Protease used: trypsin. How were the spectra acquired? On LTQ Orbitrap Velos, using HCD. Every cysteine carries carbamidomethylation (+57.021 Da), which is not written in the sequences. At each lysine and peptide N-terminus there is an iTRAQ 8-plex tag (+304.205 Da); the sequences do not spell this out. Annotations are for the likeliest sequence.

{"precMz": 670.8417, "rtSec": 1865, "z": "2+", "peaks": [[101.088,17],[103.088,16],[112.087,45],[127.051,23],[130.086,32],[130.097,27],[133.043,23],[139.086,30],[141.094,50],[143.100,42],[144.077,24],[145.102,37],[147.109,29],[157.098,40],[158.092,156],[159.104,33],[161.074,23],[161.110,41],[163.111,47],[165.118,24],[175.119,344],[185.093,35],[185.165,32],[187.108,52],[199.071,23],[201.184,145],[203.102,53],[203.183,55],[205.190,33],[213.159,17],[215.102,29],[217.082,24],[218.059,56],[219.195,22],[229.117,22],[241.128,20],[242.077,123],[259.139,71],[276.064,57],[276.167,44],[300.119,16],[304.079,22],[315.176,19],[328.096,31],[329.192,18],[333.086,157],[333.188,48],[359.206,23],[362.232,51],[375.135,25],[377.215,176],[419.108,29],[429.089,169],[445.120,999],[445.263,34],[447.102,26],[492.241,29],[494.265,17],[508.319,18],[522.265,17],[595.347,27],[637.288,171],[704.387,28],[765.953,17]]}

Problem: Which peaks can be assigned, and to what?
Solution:
y1 +R: 175.119
y2 +T: 276.167
y3 +T: 377.215
y4 +D: 492.241
y6 +VL: 704.387
b1 +G: 362.232
b2 +C: 522.265
b3 +D: 637.288
y1-NH3: 158.092
y2-NH3: 259.139
y3-H2O: 359.206
a2: 494.265
CDV internal: 375.135
imm(R-NH3): 112.087
imm(C(cam)): 133.043

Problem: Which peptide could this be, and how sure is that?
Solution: GCDVLDTTR, firm, 99%

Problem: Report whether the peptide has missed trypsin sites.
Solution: The peptide contains none.